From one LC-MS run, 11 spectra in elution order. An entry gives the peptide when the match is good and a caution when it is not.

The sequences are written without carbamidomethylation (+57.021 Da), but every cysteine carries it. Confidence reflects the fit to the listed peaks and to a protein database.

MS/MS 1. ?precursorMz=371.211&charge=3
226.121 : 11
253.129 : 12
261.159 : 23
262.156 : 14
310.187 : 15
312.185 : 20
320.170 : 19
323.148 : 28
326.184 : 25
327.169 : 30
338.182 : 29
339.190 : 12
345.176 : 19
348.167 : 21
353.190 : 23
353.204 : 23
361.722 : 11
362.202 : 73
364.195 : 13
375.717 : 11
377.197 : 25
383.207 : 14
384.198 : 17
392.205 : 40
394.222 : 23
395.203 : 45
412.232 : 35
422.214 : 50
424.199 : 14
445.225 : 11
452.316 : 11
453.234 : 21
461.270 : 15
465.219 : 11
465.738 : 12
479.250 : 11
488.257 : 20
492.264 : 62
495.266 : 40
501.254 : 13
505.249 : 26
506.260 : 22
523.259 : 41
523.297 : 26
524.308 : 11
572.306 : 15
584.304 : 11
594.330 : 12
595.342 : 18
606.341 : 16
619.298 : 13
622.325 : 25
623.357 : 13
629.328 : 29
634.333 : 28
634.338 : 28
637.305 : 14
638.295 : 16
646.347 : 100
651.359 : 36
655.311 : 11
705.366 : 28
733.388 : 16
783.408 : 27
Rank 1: KSLHGQVTNK - very high, 99%
Chemical formula: C47H82N16O15
Residues whose order the peaks leave open: S2-L3, N9-K10
Peak assignments:
y2: 261.16
b5^2: 262.16
internal SLH-H2O: 320.17
internal HGQ: 323.15
b6^2: 326.18
internal SLH: 338.18
y3-NH3: 345.18
y3: 362.20
b7^2: 375.72
y7-H2O^2: 383.21
y7^2: 392.21
internal SLHG: 395.20
internal HGQV: 422.21
y4: 461.27
y9^2: 492.26
b5: 523.30
y5-NH3: 572.31
a6: 623.36
y6-NH3: 629.33
b6-NH3: 634.33
y6: 646.35
b6: 651.36
b7-NH3: 733.39
y7: 783.41

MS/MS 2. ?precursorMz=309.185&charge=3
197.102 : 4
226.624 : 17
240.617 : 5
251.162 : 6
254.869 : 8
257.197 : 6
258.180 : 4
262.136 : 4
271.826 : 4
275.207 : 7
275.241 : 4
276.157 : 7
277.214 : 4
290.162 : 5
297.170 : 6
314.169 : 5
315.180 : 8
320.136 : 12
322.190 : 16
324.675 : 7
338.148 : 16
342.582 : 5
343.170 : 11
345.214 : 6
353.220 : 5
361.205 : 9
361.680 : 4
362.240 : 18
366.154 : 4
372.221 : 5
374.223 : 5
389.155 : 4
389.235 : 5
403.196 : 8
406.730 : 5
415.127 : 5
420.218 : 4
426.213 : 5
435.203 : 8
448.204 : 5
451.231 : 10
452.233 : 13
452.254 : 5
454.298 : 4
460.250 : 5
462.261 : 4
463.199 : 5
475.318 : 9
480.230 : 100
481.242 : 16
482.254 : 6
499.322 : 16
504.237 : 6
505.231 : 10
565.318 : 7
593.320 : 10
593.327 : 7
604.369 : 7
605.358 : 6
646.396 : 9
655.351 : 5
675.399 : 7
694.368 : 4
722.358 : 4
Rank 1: IHAELSKK - very high, 99%
Chemical formula: C41H72N12O12
Residues whose order the peaks leave open: none
Peak assignments:
y2-H2O: 257.20
y2-NH3: 258.18
y2: 275.21
b3: 322.19
y3-NH3: 345.21
y3: 362.24
y7^2: 406.73
b4: 451.23
y4: 475.32
y5: 604.37
y6: 675.40

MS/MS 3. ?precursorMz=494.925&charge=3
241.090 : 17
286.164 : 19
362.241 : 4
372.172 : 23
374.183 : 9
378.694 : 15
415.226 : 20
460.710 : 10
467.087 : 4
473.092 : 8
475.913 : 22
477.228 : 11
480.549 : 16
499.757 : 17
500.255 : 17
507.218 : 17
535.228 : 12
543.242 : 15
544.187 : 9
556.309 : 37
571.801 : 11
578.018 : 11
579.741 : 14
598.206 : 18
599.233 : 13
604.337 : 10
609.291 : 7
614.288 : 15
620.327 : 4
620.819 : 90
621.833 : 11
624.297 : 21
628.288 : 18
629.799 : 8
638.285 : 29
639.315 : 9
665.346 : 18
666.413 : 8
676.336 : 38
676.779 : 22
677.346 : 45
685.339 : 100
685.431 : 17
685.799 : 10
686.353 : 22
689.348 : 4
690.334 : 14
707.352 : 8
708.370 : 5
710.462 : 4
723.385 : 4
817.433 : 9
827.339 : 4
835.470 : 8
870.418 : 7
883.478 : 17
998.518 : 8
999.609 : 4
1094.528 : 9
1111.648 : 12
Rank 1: IEELYKSEESKK - very high, 99%
Chemical formula: C65H107N15O24
Residues whose order the peaks leave open: Y5-K6, S10-K12
Peak assignments:
y3: 362.24
b3: 372.17
y8^2: 499.76
y8^2 M+1: 500.26
y9^2: 556.31
y5: 620.33
y10^2: 620.82
y11-H2O^2: 676.34
y11^2: 685.34
y6-H2O: 689.35
y6-NH3: 690.33
y6: 707.35
y7-H2O: 817.43
y8: 998.52

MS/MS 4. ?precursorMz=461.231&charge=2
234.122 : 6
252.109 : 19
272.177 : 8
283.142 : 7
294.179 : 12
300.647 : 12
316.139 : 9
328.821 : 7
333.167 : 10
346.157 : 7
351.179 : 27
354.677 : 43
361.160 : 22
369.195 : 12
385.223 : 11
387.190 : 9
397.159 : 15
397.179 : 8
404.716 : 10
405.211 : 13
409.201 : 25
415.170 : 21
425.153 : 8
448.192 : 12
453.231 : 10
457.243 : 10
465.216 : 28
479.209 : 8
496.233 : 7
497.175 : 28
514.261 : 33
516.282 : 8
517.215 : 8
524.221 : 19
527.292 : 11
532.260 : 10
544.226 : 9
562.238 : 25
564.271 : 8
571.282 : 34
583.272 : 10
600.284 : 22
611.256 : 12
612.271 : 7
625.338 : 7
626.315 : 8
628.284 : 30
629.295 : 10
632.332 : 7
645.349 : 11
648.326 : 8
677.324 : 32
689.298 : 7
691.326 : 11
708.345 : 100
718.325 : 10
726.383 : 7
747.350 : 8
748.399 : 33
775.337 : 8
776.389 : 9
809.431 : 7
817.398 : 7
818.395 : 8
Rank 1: NVHNYFK - very high, 99%
Chemical formula: C43H60N12O11
Residues whose order the peaks leave open: N1-V2
Peak assignments:
y2: 294.18
b3-H2O: 333.17
y5-NH3^2: 346.16
b3: 351.18
y5^2: 354.68
internal HNY: 415.17
b4-NH3: 448.19
y3: 457.24
b4: 465.22
internal HNYF: 562.24
y4: 571.28
a5: 600.28
b5-NH3: 611.26
b5: 628.28
y5-NH3: 691.33
y5: 708.35
a6: 747.35
b6: 775.34

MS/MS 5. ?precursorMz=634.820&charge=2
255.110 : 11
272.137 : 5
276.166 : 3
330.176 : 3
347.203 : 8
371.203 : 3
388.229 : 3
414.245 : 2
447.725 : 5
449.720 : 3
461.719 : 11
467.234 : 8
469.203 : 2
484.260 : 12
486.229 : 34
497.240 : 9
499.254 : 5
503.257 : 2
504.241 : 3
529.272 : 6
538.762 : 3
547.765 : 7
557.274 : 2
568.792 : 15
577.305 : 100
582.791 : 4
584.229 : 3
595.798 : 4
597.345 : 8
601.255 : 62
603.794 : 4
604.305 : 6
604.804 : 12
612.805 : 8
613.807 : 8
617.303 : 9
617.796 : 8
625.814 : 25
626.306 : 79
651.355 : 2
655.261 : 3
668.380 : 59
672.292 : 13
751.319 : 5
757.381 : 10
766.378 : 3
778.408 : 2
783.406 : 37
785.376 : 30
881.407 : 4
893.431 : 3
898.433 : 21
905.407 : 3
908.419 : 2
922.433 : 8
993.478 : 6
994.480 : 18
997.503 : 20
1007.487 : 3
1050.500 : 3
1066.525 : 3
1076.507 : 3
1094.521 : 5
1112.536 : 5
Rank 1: DRVDDALHATR - very high, 99%
Chemical formula: C51H85N19O19
Residues whose order the peaks leave open: none
Peak assignments:
b2-NH3: 255.11
b2: 272.14
y2: 276.17
y3-NH3: 330.18
y3: 347.20
b3: 371.20
y8^2: 449.72
b8^2: 461.72
y4-NH3: 467.23
b4-NH3: 469.20
y4: 484.26
b4: 486.23
b9^2: 497.24
y9^2: 499.25
b10-H2O^2: 538.76
b10^2: 547.77
y10-NH3^2: 568.79
y10^2: 577.31
b5-NH3: 584.23
y5: 597.35
b5: 601.26
precursor-H2O^2: 625.81
precursor-NH3^2: 626.31
y6-NH3: 651.36
b6-NH3: 655.26
y6: 668.38
b6: 672.29
a7: 757.38
y7-NH3: 766.38
y7: 783.41
b7: 785.38
y8-NH3: 881.41
y8: 898.43
b8-NH3: 905.41
b8: 922.43
b9: 993.48
y9: 997.50
a10: 1066.53
b10-H2O: 1076.51
b10: 1094.52

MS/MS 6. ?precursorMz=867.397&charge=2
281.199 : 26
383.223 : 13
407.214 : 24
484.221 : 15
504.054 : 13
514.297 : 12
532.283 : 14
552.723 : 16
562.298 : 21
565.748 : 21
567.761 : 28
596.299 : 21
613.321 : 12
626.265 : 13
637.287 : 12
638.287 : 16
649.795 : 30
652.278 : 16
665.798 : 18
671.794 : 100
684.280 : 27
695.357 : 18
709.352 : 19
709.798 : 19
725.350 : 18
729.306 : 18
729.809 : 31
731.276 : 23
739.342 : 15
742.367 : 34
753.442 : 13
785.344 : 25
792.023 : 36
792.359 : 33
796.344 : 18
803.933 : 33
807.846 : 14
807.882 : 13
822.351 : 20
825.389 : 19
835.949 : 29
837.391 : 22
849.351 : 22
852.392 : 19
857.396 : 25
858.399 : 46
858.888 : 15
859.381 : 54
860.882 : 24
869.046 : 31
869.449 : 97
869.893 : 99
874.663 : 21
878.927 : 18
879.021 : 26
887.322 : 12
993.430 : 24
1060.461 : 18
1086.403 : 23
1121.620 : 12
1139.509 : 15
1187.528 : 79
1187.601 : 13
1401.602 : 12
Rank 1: KAVENAEDDTEQAWK - high, 90%
Chemical formula: C73H112N20O29
Residues whose order the peaks leave open: K1-A6, D9-E11, Q12-A13, W14-K15
Peak assignments:
b3-H2O: 281.20
y4: 532.28
y9-NH3^2: 552.72
b6-NH3: 596.30
b6: 613.32
b7-NH3: 725.35
b7: 742.37
b14-H2O^2: 785.34
b8: 857.40
precursor-H2O^2: 858.40
precursor-NH3^2: 858.89
y7-H2O: 859.38
b13: 1401.60

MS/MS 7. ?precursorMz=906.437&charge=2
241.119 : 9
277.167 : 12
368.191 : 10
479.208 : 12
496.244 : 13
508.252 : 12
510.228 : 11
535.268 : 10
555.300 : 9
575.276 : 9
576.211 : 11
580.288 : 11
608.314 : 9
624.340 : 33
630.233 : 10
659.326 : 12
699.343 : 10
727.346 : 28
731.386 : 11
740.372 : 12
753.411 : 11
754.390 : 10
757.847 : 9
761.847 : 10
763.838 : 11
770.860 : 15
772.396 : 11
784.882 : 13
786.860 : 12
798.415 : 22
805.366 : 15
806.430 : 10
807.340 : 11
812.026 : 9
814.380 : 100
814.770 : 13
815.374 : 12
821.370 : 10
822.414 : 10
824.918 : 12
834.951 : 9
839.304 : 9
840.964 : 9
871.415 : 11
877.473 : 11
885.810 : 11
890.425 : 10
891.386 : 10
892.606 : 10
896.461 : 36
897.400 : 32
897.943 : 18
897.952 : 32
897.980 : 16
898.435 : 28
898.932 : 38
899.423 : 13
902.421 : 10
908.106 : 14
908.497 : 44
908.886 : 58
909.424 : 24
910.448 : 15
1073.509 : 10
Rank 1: AISSHKDYQMYEAIR - very high, 99%
Chemical formula: C79H122N22O25S
Residues whose order the peaks leave open: A1-I2, Q9-R15
Peak assignments:
b5: 496.24
b6: 624.34
y11^2: 727.35
y12-H2O^2: 761.85
y12^2: 770.86
y13-H2O^2: 805.37
y13^2: 814.38
precursor-NH3^2: 897.94
b8: 902.42
y7: 910.45
y8: 1073.51

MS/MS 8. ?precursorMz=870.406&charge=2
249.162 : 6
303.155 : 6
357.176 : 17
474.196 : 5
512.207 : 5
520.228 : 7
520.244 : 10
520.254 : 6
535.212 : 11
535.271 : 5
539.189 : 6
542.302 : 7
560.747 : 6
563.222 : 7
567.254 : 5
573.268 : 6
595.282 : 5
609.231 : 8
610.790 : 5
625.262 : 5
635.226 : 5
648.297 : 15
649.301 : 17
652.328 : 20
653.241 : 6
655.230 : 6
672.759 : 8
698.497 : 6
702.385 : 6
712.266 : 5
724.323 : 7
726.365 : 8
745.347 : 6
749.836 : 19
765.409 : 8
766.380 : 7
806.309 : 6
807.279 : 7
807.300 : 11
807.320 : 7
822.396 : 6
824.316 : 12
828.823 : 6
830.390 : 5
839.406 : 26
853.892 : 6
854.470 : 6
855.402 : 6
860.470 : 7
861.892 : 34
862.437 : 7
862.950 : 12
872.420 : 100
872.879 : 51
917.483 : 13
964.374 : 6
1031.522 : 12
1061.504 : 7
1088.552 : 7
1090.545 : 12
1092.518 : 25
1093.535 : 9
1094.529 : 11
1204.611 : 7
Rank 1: IQDYQPDDLPWHGR - very high, 99%
Chemical formula: C78H110N22O24
Residues whose order the peaks leave open: I1-Q2, P10-R14
Peak assignments:
b3: 357.18
b4: 520.24
internal QDYQ: 535.21
y10^2: 610.79
b5: 648.30
y5: 652.33
internal PDDLPW: 724.32
b6: 745.35
y12^2: 749.84
y6: 765.41
precursor-NH3^2: 861.89
y7-H2O: 862.44
y9: 1092.52

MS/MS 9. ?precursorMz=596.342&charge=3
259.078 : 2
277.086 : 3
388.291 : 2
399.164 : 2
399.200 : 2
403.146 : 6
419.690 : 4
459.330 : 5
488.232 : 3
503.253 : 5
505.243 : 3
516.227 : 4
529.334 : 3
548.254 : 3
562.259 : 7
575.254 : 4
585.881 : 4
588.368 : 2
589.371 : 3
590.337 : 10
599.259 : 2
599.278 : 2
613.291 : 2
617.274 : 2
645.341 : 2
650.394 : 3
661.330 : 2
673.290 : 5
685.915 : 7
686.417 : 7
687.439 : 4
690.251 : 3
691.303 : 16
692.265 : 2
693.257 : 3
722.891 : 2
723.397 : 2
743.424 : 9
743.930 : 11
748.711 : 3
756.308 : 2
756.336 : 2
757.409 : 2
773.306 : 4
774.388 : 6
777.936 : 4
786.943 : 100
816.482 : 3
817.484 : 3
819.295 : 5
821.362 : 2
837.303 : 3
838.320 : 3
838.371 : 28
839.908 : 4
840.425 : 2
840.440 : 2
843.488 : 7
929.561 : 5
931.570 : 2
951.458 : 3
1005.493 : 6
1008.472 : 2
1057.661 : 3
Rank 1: TLSDAEIKLEVEALKK - very high, 99%
Chemical formula: C79H139N19O27
Residues whose order the peaks leave open: L14-K16
Peak assignments:
y3: 388.29
internal SDAE: 403.15
y4: 459.33
b5: 488.23
y9^2: 529.33
y10^2: 585.88
y5: 588.37
precursor-H2O^3: 590.34
b6-H2O: 599.26
b6: 617.27
y11^2: 650.39
y12^2: 685.92
y12^2 M+1: 686.42
y6: 687.44
y13^2: 743.42
y13^2 M+1: 743.93
y14-H2O^2: 777.94
y14^2: 786.94
y7: 816.48
y7 M+1: 817.48
b8-H2O: 840.44
y15^2: 843.49
y8: 929.56
y9: 1057.66
Probable second peptide in the scan: M(ox)ETWESGIFEYHDK (3+, m/z 596.59): b2 277.09, y3 399.20, y4 562.26, y5 691.30, b5 693.26, b7 837.30, y6 838.37, y7 951.46, y8 1008.47

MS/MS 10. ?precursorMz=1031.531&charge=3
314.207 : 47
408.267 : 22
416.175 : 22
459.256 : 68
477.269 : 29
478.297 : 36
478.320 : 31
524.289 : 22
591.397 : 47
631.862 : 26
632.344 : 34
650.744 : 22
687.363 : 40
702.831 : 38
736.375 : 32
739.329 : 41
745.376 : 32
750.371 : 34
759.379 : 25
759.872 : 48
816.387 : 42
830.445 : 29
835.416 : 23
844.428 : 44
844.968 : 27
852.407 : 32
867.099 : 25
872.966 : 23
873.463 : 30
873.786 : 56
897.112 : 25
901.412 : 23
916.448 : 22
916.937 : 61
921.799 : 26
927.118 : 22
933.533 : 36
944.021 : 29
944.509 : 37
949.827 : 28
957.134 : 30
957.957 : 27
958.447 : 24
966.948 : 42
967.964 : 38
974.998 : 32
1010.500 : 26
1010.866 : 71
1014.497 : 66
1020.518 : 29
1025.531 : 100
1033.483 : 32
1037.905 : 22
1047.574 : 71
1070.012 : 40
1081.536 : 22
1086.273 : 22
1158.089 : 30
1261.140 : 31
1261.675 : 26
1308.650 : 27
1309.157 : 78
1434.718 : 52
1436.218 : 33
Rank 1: LISYPGFSHGM(ox)PTINAETINNDILAFIK - high, 90%
Chemical formula: C141H218N34O42S
Residues whose order the peaks leave open: L1-S3, P5-F7, S8-M11, P12-T13, A16-E17, N21-I23, A25-K28
Peak assignments:
b3: 314.21
internal NAET: 416.18
b4-H2O: 459.26
b4: 477.27
y4: 478.30
y9^2: 524.29
y5: 591.40
y12-NH3^2: 687.36
b13^2: 702.83
b14-H2O^2: 750.37
b14^2: 759.38
b15^2: 816.39
y15^2: 844.97
b17^2: 916.45
y8: 933.53
y17^2: 944.02
b18-H2O^2: 957.96
b18-NH3^2: 958.45
b18^2: 966.95
b19-H2O^2: 1014.50
precursor-H2O^3: 1025.53
y9: 1047.57
y21^2: 1158.09
y24^2: 1308.65
y24^2 M+1: 1309.16

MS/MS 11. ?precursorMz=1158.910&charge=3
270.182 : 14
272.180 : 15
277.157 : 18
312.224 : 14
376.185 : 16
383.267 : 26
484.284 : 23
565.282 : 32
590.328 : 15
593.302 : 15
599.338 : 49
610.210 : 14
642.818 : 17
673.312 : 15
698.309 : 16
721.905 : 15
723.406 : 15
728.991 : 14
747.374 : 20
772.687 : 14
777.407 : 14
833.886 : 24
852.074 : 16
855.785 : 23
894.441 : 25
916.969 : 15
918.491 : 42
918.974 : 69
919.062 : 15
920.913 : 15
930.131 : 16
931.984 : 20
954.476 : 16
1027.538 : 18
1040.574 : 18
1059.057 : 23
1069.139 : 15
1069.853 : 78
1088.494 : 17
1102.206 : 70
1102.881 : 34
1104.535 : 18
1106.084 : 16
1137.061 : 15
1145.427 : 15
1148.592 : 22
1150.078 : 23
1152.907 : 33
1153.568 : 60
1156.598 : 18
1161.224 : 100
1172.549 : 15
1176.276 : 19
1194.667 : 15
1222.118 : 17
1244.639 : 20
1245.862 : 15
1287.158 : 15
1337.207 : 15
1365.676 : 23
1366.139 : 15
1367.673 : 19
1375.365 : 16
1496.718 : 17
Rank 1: VAVLTDFDGNFSIEMPANADKLVISYVGMETK - low, 60%
Peak assignments:
b3: 270.18
b4: 383.27
b6: 599.34
y14^2: 777.41
y17^2: 918.49
y30^3: 1102.21
y21^2: 1148.59
precursor-H2O^3: 1152.91
y22^2: 1222.12

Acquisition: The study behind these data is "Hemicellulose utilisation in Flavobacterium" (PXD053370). The sample was obtained from Flavobacterium sp. F52. Whole-cell proteomics of Flavobacterium strains grown on xyloglucan versus glucose as sole carbon source to identify the machinery for xyloglucan utilisation. Triplicate cultures were compared by label-free quantification, revealing an induced polysaccharide utilisation locus (XyGUL). Sample conditions: strain: DSM2064 (UW101); material: whole cells; medium: minimal A medium with xyloglucan. The digest was prepared with trypsin. Instrument of acquisition: Orbitrap Fusion.